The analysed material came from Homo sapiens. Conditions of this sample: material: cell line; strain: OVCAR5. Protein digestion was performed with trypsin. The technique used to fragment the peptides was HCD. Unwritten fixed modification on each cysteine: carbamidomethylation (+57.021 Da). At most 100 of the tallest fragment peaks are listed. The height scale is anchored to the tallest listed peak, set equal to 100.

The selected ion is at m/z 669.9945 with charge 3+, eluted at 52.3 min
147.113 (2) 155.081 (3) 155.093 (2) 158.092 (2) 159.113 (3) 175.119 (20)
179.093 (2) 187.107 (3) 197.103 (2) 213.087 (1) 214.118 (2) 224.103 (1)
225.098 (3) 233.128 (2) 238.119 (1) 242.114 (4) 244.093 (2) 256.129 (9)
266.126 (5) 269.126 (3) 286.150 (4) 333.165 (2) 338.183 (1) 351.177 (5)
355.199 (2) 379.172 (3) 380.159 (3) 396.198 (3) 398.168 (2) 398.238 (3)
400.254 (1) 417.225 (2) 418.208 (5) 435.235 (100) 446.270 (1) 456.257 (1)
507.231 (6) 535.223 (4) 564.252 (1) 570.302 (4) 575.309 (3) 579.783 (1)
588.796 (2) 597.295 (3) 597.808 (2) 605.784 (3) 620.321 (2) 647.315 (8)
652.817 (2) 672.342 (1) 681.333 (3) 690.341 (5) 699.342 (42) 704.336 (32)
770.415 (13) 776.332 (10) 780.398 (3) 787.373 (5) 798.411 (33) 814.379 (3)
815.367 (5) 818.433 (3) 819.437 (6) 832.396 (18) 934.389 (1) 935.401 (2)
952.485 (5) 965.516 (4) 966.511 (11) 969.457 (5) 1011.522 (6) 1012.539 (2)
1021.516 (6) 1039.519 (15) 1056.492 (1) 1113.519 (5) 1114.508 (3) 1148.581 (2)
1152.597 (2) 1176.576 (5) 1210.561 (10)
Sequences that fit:
  ERGLGGEVPGSHQGPDPYR (prob. 0.98)
Modifications: none
Elemental formula: C85H130N28O29
Organism: Homo sapiens
Measured neutral mass: 2006.962 Da
Order not shown by the fragments: E1-R2, G3-L4, P15-D16
Ion assignments: 175.119 (y1) | 338.183 (y2) | 435.235 (y3) | 647.315 (y5) | 704.336 (y6) | 832.396 (y7) | 969.457 (y8) | 1056.492 (y9) | 1113.519 (y10) | 1210.561 (y11) | 605.784 (y11^2) | 286.150 (b2) | 456.257 (b4) | 570.302 (b6) | 699.342 (b7) | 798.411 (b8) | 952.485 (b10) | 1039.519 (b11) | 1176.576 (b12) | 588.796 (b12^2) | 652.817 (b13^2) | 681.333 (b14^2) | 787.373 (b16^2) | 158.092 (y1-17) | 417.225 (y3-18) | 418.208 (y3-17) | 814.379 (y7-18) | 815.367 (y7-17) | 269.126 (b2-17) | 780.398 (b8-18) | 1021.516 (b11-18) | 579.783 (b12-18^2) | 770.415 (a8) | 1011.522 (a11) | 1148.581 (a12) | 155.081 (int. PG) | 197.103 (int. SH-28) | 213.087 (int. PD) | 224.103 (int. PGS-18) | 225.098 (int. SH) | 242.114 (int. PGS) | 244.093 (int. GGE) | 266.126 (int. HQ) | 379.172 (int. PGSH) | 398.168 (int. QGPD) | 507.231 (int. PGSHQ) | 564.252 (int. PGSHQG)